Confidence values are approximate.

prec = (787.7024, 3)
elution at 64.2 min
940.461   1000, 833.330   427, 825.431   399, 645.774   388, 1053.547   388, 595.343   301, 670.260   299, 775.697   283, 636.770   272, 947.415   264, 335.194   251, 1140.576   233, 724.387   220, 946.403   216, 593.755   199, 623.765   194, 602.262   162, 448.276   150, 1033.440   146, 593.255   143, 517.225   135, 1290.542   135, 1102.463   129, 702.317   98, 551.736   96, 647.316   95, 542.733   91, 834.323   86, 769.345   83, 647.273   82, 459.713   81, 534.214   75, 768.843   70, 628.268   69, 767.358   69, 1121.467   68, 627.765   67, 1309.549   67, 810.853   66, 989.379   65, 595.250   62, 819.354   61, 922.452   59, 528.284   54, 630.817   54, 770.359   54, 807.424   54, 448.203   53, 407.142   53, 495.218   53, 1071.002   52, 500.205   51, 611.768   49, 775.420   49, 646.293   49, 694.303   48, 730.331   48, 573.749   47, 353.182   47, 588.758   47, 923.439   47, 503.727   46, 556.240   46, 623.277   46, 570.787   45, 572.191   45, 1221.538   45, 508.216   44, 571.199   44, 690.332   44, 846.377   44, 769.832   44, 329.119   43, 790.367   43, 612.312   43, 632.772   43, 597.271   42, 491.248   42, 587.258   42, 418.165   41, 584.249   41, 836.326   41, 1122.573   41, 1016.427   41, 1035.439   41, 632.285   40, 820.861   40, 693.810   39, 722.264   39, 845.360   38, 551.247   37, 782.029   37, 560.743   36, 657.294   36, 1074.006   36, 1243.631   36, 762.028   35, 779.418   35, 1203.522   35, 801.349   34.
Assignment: TDGC(+57.02)HVYLSTSSLDTEFITSK
Assignment confidence: 0.75
Also possible: something else (prob. 0.25)
Observed mass: 2360.085 Da
Assignments: 940.46 y8; 833.33 b7; 825.43 y7; 645.77 b12-H2O++; 1053.55 y9; 595.34 y5; 670.26 b6; 335.19 y3; 1140.58 y10; 724.39 y6; 946.40 b8; 602.26 b11-H2O++; 448.28 y4; 1033.44 b9; 517.23 b9++; 1290.54 b12-H2O; 702.32 b13-H2O++; 769.35 b14++ isotope; 768.84 b14++; 819.35 b15++; 922.45 y8-H2O; 807.42 y7-H2O; 923.44 y8-NH3; 570.79 y10++; 1221.54 b11; 508.22 b9-H2O++; 571.20 b5; 491.25 TEFI internal; 1122.57 y10-H2O; 782.03 precursor-NH3+++; 1203.52 b11-H2O

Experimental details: In terms of species, the sample is from Adineta vaga. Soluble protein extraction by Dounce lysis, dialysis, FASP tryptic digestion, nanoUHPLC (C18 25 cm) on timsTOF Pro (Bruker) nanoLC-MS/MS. Sample details: material: whole animal soluble protein extract. Proteolytic enzyme: trypsin. Tandem mass spectra were obtained on timsTOF Pro.